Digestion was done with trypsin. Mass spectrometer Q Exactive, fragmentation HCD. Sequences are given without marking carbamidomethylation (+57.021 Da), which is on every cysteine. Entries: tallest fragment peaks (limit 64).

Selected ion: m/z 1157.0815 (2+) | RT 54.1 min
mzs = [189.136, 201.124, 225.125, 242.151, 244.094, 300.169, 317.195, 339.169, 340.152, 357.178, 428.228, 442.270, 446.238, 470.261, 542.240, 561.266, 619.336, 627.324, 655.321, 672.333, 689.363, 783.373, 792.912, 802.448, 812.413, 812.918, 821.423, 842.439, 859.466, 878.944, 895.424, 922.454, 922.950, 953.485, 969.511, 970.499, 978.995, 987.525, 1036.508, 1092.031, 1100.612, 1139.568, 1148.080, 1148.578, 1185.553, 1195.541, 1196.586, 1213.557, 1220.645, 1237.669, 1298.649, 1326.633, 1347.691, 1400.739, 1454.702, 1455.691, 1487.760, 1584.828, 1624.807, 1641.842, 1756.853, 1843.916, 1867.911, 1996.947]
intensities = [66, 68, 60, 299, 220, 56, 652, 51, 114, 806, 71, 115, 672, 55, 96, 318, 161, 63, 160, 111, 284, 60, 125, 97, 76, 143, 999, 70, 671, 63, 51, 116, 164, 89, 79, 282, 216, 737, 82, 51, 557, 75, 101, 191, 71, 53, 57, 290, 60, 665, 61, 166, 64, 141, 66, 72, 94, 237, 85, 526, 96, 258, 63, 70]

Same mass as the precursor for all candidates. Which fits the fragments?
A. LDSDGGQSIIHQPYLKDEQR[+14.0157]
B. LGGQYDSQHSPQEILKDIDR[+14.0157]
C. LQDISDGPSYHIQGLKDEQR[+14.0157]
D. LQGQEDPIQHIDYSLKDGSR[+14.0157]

Option C.

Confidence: probable, 90%
Fragment assignments: 189.136: y1, 317.195: y2, 446.238: y3, 561.266: y4, 689.363: y5, 802.448: y6, 859.466: y7, 987.525: y8, 1100.612: y9, 1237.669: y10, 619.336: y10²⁺, 1400.739: y11, 1487.760: y12, 1584.828: y13, 792.912: y13²⁺, 1641.842: y14, 821.423: y14²⁺, 1756.853: y15, 878.944: y15²⁺, 1843.916: y16, 922.454: y16²⁺, 978.995: y17²⁺, 1036.508: y18²⁺, 242.151: b2, 357.178: b3, 470.261: b4, 672.333: b6, 1213.557: b11, 1326.633: b12, 1454.702: b13, 1624.807: b15, 812.918: b15²⁺, 1867.911: b17, 1996.947: b18, 300.169: y2-NH3, 428.228: y3-H2O, 842.439: y7-NH3, 969.511: y8-H2O, 970.499: y8-NH3, 1220.645: y10-NH3, 812.413: y14-H2O²⁺, 1092.031: y19-NH3²⁺, 225.125: b2-NH3, 339.169: b3-H2O, 340.152: b3-NH3, 895.424: b9-H2O, 1195.541: b11-H2O, 442.270: a4, 1185.553: a11, 1298.649: a12, 1148.080: precursor-H2O²⁺, 1148.578: precursor-NH3²⁺, 201.124: int IS, 244.094: int QD, 922.950: y16²⁺ 13C